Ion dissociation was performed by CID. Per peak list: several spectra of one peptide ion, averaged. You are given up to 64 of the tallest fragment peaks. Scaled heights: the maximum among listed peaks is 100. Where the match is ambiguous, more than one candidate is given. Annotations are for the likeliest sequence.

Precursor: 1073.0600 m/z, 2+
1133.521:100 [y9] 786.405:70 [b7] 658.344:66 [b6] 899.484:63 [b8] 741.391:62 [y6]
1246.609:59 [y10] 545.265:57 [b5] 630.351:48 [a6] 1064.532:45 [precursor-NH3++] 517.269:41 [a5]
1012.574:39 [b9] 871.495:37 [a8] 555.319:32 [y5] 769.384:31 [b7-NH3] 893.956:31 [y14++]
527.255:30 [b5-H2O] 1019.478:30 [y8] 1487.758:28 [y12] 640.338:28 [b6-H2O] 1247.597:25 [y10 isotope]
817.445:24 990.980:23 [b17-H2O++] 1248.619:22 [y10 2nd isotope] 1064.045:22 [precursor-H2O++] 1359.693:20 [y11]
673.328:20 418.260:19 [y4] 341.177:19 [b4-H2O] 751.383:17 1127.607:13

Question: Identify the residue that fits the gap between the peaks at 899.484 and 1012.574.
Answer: The gap amounts to 113.090; the matching residue is leucine or isoleucine (L/I) at residue mass 113.084.

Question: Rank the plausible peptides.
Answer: LGSTWIQLINYDWHATVK
Reliability: near certain
Alternatives: nothing close